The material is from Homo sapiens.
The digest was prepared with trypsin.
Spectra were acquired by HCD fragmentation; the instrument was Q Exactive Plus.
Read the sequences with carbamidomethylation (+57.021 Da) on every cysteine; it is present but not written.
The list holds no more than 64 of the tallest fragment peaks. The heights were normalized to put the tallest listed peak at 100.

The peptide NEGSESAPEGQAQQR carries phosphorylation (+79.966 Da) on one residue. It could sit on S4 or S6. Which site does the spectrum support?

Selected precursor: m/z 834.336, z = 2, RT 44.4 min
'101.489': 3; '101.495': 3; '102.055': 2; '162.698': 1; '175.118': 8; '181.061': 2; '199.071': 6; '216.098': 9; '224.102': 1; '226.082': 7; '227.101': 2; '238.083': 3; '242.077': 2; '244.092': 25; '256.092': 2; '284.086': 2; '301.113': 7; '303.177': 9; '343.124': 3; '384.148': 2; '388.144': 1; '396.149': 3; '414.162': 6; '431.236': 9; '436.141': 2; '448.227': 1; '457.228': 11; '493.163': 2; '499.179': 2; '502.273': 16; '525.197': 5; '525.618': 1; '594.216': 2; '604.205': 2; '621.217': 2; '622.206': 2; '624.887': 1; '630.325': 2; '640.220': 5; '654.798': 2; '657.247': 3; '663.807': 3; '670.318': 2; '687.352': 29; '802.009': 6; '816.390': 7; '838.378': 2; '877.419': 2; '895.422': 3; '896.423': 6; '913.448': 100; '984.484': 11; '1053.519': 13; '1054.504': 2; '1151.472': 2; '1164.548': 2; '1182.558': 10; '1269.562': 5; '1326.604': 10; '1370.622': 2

The modified residue is S6: NEGSES(ph)APEGQAQQR. Placement on S6 fits b4 at 388.144 and y10 at 1151.472; placement on S4 does not.

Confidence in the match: 99%
Ion assignments:
102.055 imm E
175.118 y1
216.098 a2
226.082 b2-H2O
227.101 internal-PE
244.092 b2
284.086 b3-NH3
301.113 b3
303.177 y2
388.144 b4
431.236 y3
448.227 y8-H2O++
457.228 y8++
499.179 b5-H2O
502.273 y4
630.325 y5
657.247 b7-H3PO4
663.807 y13-H3PO4++
687.352 y6
816.390 y7
896.423 y8-NH3
913.448 y8
984.484 y9
1151.472 y10
1182.558 y11-H3PO4
1326.604 y13-H3PO4